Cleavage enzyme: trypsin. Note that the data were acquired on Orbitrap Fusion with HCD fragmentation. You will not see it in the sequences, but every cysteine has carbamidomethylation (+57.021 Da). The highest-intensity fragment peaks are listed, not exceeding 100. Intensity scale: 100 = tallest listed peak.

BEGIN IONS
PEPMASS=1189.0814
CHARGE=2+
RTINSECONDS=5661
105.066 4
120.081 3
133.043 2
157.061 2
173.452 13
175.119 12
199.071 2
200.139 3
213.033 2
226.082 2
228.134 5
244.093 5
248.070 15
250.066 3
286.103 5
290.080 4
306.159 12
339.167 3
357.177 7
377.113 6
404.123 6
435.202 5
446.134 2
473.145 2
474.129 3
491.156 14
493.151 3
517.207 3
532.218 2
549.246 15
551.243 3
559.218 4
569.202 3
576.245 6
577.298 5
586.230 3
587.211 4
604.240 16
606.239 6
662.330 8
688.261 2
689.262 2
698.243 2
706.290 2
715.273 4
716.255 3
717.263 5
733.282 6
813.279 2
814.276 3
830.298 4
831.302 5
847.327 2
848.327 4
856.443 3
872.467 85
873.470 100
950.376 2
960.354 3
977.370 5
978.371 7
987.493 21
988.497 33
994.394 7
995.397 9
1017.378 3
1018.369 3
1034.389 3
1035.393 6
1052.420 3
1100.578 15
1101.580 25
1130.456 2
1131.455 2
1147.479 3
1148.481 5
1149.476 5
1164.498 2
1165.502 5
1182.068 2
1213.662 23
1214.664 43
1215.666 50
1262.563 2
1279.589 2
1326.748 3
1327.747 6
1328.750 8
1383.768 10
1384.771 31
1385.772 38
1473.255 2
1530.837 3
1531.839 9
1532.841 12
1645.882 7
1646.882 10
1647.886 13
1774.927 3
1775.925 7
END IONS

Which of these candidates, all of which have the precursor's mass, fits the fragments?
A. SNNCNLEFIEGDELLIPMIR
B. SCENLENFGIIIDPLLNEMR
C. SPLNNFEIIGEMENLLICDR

B; SCENLENFGIIIDPLLNEMR. Compare the matched b and y ions: 1 for A, 20 for B and 1 for C.

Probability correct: 99%
Fragment assignments: y7 = 872.467; y10 = 1213.662; y8 = 987.493; b5 = 604.240; y9 = 1100.578; b2 = 248.070; y4 = 549.246; b4 = 491.156; y1 = 175.119; y2 = 306.159; y12 = 1383.768; y5 = 662.330; b8 = 994.394; internal-ENL = 357.177; b3 = 377.113; b6 = 733.282; internal-CEN = 404.123; a5 = 576.245; y3 = 435.202; b8-NH3 = 977.370; b7-NH3 = 830.298; b5-NH3 = 587.211; b6-H2O = 715.273; b4-NH3 = 474.129; internal-ENL-H2O = 339.167; b9-NH3 = 1034.389; y11 = 1326.748; b5-H2O = 586.230; y13 = 1530.837; internal-CENL = 517.207; b10-NH3 = 1147.479; b6-NH3 = 716.255; immonium F = 120.081; b4-H2O = 473.145; b10 = 1164.498; y4-NH3 = 532.218; b7 = 847.327; immonium C(cam) = 133.043